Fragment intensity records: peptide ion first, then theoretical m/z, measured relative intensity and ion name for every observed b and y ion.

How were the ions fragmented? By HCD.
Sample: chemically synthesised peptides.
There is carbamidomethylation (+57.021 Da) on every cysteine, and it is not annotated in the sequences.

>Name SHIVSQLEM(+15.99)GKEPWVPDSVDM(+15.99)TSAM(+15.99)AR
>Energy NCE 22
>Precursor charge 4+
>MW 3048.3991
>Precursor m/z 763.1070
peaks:
175.119,16 (y1)
225.098,34 (b2)
246.156,18 (y2)
338.182,64 (b3)
383.216,29 (b7^2)
393.191,22 (y3)
400.175,28 (y7^2)
437.251,65 (b4)
457.689,123 (y8^2)
464.229,67 (y4)
507.223,28 (y9^2)
546.936,25 (b14^3)
550.739,25 (y10^2)
551.261,230 (y5)
579.959,16 (b15^3)
652.308,177 (y6)
656.779,771 (y12^2)
678.335,72 (b12^2)
706.313,18 (y13^2)
765.425,43 (b7)
799.344,126 (y7)
799.353,126 (y14^2)
819.901,195 (b14^2)
869.435,999 (b15^2)
894.468,26 (b8)
914.371,286 (y8)
1018.991,59 (b18^2)
1068.525,68 (b19^2)
1312.551,140 (y12)
1355.662,20 (b12)
//

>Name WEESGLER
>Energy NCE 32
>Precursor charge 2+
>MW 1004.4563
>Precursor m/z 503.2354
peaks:
175.119,217 (y1)
304.162,53 (y2)
316.129,136 (b2)
417.246,38 (y3)
474.267,208 (y4)
561.299,416 (y5)
690.342,999 (y6)
819.384,724 (y7)
//

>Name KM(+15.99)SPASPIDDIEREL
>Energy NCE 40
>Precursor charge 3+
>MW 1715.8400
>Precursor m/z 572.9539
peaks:
132.102,133 (y1)
276.138,90 (b2)
309.649,43 (b6^2)
330.190,24 (y5^2)
358.176,124 (b7^2)
363.170,158 (b3)
417.246,322 (y3)
445.217,32 (y7^2)
531.260,167 (b5)
546.288,638 (y4)
550.285,57 (y9^2)
618.292,796 (b6)
659.372,565 (y5)
774.399,469 (y6)
828.428,21 (b8)
889.426,999 (y7)
1002.510,207 (y8)
1058.482,26 (b10)
1099.563,43 (y9)
//

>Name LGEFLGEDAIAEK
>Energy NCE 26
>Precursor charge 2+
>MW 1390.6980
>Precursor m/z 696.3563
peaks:
147.113,49 (y1)
171.113,177 (b2)
276.155,47 (y2)
300.155,375 (b3)
347.193,188 (y3)
416.706,1 (y8^2)
447.224,320 (b4)
460.277,44 (y4)
473.248,30 (y9^2)
531.314,59 (y5)
546.782,45 (y10^2)
560.308,120 (b5)
611.304,20 (y11^2)
617.329,17 (b6)
639.814,9 (y12^2)
646.341,95 (y6)
746.372,20 (b7)
775.383,92 (y7)
832.405,999 (y8)
861.399,8 (b8)
932.436,22 (b9)
945.489,367 (y9)
1045.520,14 (b10)
1092.557,195 (y10)
1116.557,7 (b11)
1221.600,28 (y11)
1245.600,7 (b12)
1278.621,84 (y12)
//

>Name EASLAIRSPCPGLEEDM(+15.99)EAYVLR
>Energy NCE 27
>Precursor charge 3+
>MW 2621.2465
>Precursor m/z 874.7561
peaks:
175.119,223 (y1)
201.087,220 (b2)
288.119,212 (b3)
288.203,235 (y2)
387.271,279 (y3)
401.203,97 (b4)
472.240,142 (b5)
550.335,300 (y4)
620.311,111 (b12^2)
621.372,258 (y5)
676.853,87 (b13^2)
741.425,200 (b7)
750.414,227 (y6)
769.364,999 (y13^2)
828.457,180 (b8)
863.409,123 (b16^2)
897.450,250 (y7)
1012.477,296 (y8)
1019.472,245 (y17^2)
1076.014,545 (y18^2)
1085.541,639 (b10)
1111.533,555 (y19^2)
1141.519,503 (y9)
1168.075,138 (y20^2)
1211.591,284 (y21^2)
1270.562,492 (y10)
1352.699,169 (b13)
1440.667,104 (y12)
1537.720,202 (y13)
//

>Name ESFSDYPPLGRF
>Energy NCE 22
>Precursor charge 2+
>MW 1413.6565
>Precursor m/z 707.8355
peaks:
166.086,9 (y1)
217.082,29 (b2)
322.187,10 (y2)
343.703,49 (y6^2)
364.150,22 (b3)
379.209,113 (y3)
425.235,11 (y7^2)
451.182,21 (b4)
492.293,11 (y4)
526.264,6 (y9^2)
566.209,73 (b5)
589.346,127 (y5)
599.798,62 (y10^2)
625.296,27 (b11^2)
643.314,7 (y11^2)
686.398,999 (y6)
729.273,140 (b6)
826.325,18 (b7)
849.462,172 (y7)
923.378,3 (b8)
964.489,93 (y8)
1036.462,29 (b9)
1051.521,115 (y9)
1093.484,3 (b10)
1198.589,24 (y10)
1249.585,3 (b11)
//

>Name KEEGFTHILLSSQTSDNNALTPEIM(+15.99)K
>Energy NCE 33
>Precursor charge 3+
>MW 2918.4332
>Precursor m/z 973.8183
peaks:
147.113,123 (y1)
294.148,333 (y2)
407.232,194 (y3)
415.196,329 (b7^2)
471.738,286 (b8^2)
528.280,205 (b9^2)
536.275,102 (y4)
584.822,88 (b10^2)
591.277,93 (b5)
633.328,999 (y5)
692.325,98 (b6)
734.375,340 (y6)
829.384,359 (b7)
847.459,206 (y7)
918.496,118 (y8)
942.468,309 (b8)
944.458,115 (b17^2)
1001.479,86 (b18^2)
1055.552,274 (b9)
1168.636,133 (b10)
1238.623,94 (y22^2)
1261.609,93 (y11)
1342.700,83 (b12)
//

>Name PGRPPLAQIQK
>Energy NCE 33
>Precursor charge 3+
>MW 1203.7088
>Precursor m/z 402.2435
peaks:
147.113,630 (y1)
155.081,161 (b2)
204.621,119 (b4^2)
253.148,365 (b5^2)
275.171,244 (y2)
309.690,370 (b6^2)
311.183,160 (b3)
345.208,299 (b7^2)
388.255,192 (y3)
408.235,109 (b4)
409.238,999 (b8^2)
465.780,139 (b9^2)
516.314,125 (y4)
554.335,898 (y10^2)
587.351,409 (y5)
618.372,289 (b6)
689.409,516 (b7)
700.435,70 (y6)
817.468,582 (b8)
894.541,80 (y8)
930.552,68 (b9)
//

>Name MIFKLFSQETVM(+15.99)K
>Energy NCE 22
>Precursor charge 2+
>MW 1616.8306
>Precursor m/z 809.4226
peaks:
147.113,119 (y1)
245.132,116 (b2)
294.148,435 (y2)
392.200,121 (b3)
393.217,166 (y3)
494.264,319 (y4)
520.295,299 (b4)
613.826,148 (y10^2)
633.379,680 (b5)
687.360,999 (y11^2)
751.365,145 (y6)
780.448,544 (b6)
838.398,706 (y7)
867.480,136 (b7)
985.466,882 (y8)
1098.550,749 (y9)
1324.697,128 (b11)
//

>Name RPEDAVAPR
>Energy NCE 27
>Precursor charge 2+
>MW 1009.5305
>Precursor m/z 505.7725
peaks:
175.119,168 (y1)
254.161,181 (b2)
272.172,73 (y2)
343.209,46 (y3)
383.204,152 (b3)
427.722,82 (y8^2)
442.277,30 (y4)
498.231,919 (b4)
513.314,999 (y5)
569.268,28 (b5)
628.341,199 (y6)
668.336,131 (b6)
739.373,425 (b7)
757.384,143 (y7)
836.426,93 (b8)
854.437,461 (y8)
//

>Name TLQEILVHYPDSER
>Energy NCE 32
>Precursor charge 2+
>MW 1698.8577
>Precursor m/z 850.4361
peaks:
175.119,150 (y1)
215.139,163 (b2)
304.162,13 (y2)
343.198,183 (b3)
391.194,412 (y3)
452.201,70 (y7^2)
472.240,381 (b4)
501.736,48 (y8^2)
506.221,22 (y4)
558.278,50 (y9^2)
585.324,171 (b5)
603.273,513 (y5)
614.820,44 (y10^2)
679.341,58 (y11^2)
698.408,107 (b6)
743.370,143 (y12^2)
766.337,494 (y6)
797.477,50 (b7)
799.912,27 (y13^2)
903.396,999 (y7)
934.536,87 (b8)
1002.464,638 (y8)
1097.599,64 (b9)
1115.548,673 (y9)
1228.632,224 (y10)
1357.675,220 (y11)
1485.733,101 (y12)
//

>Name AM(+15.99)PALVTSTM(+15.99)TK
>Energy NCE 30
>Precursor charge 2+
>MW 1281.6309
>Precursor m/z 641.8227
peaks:
147.113,24 (y1)
219.080,433 (b2)
248.160,23 (y2)
316.133,25 (b3)
387.170,120 (b4)
395.196,35 (y3)
448.742,11 (y8^2)
484.260,4 (y9^2)
496.244,54 (y4)
500.254,78 (b5)
532.786,999 (y10^2)
583.276,124 (y5)
599.322,27 (b6)
606.304,37 (y11^2)
684.323,421 (y6)
783.392,352 (y7)
896.476,282 (y8)
967.513,91 (y9)
1064.566,948 (y10)
//

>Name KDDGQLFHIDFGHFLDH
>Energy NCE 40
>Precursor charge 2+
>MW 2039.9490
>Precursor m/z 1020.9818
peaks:
156.077,999 (y1)
244.129,110 (b2)
271.104,533 (y2)
359.156,95 (b3)
384.188,188 (y3)
471.227,20 (b8^2)
531.256,178 (y4)
544.236,85 (b5)
585.283,29 (b10^2)
657.320,75 (b6)
668.315,65 (y5)
687.328,14 (b12^2)
725.337,62 (y6)
749.367,21 (y12^2)
755.857,22 (b13^2)
804.389,67 (b7)
872.405,63 (y7)
941.448,121 (b8)
943.447,11 (b16^2)
987.432,40 (y8)
1054.532,44 (b9)
1100.516,45 (y9)
1169.559,29 (b10)
1237.575,25 (y10)
1373.648,22 (b12)
//

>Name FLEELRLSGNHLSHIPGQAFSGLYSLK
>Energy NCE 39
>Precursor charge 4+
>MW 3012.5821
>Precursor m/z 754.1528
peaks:
147.113,963 (y1)
260.197,417 (y2)
261.160,444 (b2)
347.229,632 (y3)
510.292,504 (y4)
623.376,152 (y5)
632.329,152 (b5)
634.338,157 (y12^2)
634.339,157 (b17^3)
648.838,776 (b11^2)
680.398,650 (y6)
705.380,559 (b12^2)
748.896,569 (b13^2)
767.430,999 (y7)
788.430,105 (b6)
817.426,577 (b14^2)
873.968,366 (b15^2)
901.514,116 (b7)
914.498,509 (y8)
985.535,387 (y9)
1159.611,458 (b10)
1170.615,153 (y11)
1267.668,366 (y12)
1296.670,199 (b11)
1496.786,157 (b13)
//